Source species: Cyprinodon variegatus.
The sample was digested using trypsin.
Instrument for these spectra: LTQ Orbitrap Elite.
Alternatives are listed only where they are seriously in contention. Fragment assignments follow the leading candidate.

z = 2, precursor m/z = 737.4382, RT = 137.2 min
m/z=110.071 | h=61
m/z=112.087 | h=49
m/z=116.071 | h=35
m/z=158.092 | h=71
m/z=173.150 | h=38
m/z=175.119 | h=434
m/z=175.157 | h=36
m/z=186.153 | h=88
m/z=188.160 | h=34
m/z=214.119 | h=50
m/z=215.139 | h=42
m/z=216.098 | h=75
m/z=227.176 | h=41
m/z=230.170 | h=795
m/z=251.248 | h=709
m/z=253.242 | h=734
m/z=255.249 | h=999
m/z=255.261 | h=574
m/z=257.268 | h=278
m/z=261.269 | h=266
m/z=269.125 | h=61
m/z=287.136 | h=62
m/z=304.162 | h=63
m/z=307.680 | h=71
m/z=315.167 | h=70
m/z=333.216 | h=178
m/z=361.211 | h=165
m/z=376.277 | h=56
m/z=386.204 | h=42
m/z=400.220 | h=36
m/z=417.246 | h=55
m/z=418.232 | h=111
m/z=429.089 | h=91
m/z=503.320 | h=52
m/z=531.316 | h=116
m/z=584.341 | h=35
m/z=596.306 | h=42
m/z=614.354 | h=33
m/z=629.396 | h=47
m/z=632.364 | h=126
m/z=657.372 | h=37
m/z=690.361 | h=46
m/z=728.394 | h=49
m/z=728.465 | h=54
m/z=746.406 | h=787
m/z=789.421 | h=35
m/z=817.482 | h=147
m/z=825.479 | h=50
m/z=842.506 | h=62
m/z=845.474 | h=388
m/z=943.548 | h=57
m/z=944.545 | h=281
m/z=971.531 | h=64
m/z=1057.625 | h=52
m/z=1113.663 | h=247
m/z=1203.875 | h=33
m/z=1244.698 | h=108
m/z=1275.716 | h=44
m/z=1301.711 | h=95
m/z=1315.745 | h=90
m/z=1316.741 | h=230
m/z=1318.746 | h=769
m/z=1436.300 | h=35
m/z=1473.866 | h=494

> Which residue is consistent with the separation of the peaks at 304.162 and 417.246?
A difference of 113.084 is observed; it matches leucine or isoleucine (L/I), residue mass 113.084.

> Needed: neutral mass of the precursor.
In daltons, 1472.862, from (m/z − 1.00728) × 2.

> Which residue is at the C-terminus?
Arginine, R.

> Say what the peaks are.
230.170 [cleaved tag]; 746.406 [b5]; 1473.866 [p]; 175.119 [y1]; 845.474 [b6]; 944.545 [b7]; 1113.663 [y10]; 333.216 [a1]; 361.211 [b1]; 817.482 [a6]; 632.364 [b4]; 531.316 [b3]; 418.232 [b2]; 158.092 [y1-NH3]; 315.167 [int(TNV)]; 304.162 [y2]; 287.136 [y2-NH3]; 842.506 [y7]; 943.548 [y8]; 417.246 [y3]; 728.465 [y6]; 1057.625 [b8]; 503.320 [a3]; 825.479 [y7-NH3]; 112.087 [immonium R-NH3]; 728.394 [b5-H2O]; 629.396 [y5]; 386.204 [int(GLTN)]; 400.220 [b2-H2O]; 614.354 [b4-H2O]

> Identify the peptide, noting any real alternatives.
  [TMT6plex]-MGLTNVVLLER (0.99)

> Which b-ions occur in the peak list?
b1, b2, b3, b4, b5, b6, b7 and b8.